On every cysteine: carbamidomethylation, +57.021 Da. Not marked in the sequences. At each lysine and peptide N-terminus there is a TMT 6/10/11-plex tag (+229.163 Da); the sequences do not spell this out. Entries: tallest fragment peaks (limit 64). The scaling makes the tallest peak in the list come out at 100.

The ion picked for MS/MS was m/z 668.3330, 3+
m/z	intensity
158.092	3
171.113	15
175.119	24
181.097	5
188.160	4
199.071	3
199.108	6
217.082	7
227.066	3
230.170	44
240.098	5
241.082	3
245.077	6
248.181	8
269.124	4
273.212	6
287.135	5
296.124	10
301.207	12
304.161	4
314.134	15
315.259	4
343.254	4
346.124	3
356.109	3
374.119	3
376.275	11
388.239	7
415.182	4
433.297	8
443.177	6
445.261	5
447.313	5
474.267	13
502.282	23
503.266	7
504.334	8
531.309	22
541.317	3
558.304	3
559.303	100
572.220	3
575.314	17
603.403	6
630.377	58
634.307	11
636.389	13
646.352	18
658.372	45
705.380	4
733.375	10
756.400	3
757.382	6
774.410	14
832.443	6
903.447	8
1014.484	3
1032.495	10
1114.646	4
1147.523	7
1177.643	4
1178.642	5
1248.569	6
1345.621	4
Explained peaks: 559.303 = b5 | 630.377 = a6 | 658.372 = b6 | 230.170 = intact tag | 175.119 = y1 | 502.282 = b4 | 531.309 = a5 | 646.352 = y6 | 575.314 = y5 | 314.134 = internal-PTD | 171.113 = internal-GL | 774.410 = y7 | 474.267 = y4 | 301.207 = b1 | 296.124 = internal-PTD-H2O | 1032.495 = y9 | 903.447 = y8 | 217.082 = internal-TD | 1147.523 = y10 | 388.239 = b2 | 1248.569 = y11 | 199.108 = internal-PT | 273.212 = a1 | 757.382 = y7-NH3 | 245.077 = internal-DE | 443.177 = internal-PTDE | 445.261 = b3 | 287.135 = y2-NH3 | 181.097 = internal-PT-H2O | 304.161 = y2 | 1345.621 = y12 | 158.092 = y1-NH3 | 199.071 = internal-TD-H2O | 356.109 = internal-DEE-H2O | 756.400 = y7-H2O | 1014.484 = y9-H2O | 572.220 = internal-PTDEE | 374.119 = internal-DEE | 227.066 = internal-DE-H2O | 346.124 = internal-TDE
Sequence: ASGGGVPTDEEQATGLER (almost certain, 99%)
Molecular formula: C79[13C]4H136N23[15N]O33
Calculated mass: 2001.9806 Da
Explained intensity: 79%
Peptide ends: one end was not made by the enzyme

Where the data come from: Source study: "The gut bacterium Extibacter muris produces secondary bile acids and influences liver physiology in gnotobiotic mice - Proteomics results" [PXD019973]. Sample organism: Mus musculus. The sample: material: liver. The proteins were cleaved with trypsin. The mass spectrometer used for acquisition was Q Exactive HF.